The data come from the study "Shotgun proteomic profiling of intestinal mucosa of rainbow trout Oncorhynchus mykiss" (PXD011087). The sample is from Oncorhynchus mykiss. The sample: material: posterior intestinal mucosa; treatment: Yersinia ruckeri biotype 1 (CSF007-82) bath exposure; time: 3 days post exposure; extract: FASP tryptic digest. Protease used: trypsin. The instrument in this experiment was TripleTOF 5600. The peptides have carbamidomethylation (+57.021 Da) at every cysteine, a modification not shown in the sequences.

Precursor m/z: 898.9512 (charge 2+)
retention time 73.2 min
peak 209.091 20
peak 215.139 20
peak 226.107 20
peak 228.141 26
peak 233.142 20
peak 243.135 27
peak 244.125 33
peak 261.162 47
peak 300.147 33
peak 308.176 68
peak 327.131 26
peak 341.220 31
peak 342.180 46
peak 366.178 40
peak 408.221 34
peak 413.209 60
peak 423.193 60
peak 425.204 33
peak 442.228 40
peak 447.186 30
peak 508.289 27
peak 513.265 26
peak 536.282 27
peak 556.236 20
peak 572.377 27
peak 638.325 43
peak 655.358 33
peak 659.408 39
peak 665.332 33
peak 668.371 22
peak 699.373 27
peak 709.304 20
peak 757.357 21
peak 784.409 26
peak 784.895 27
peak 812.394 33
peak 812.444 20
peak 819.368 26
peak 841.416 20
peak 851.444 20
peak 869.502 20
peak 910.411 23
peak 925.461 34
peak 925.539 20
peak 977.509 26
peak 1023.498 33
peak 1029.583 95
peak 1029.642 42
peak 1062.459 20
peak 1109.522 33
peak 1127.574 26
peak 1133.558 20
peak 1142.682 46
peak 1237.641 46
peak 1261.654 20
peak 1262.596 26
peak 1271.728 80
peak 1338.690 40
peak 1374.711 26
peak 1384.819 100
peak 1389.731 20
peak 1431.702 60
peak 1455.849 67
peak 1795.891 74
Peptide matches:
1. DLHGIEFIDSYVFNK - 99%
Molecular formula: C84H121N19O25
Mass error: +5.4 ppm
Backbone bonds with an ion: 9 of 14
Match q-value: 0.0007
Neutral mass: 1795.888 Da
Interpreted peaks: 244.125 [y2-NH3]; 366.178 [b3]; 408.221 [y3]; 423.193 [b4]; 508.289 [a5]; 536.282 [b5]; 665.332 [b6]; 784.895 [y13++]; 812.394 [b7]; 841.416 [y14++]; 925.461 [b8]; 1109.522 [b10-H2O]; 1374.711 [y11]; 1431.702 [y12]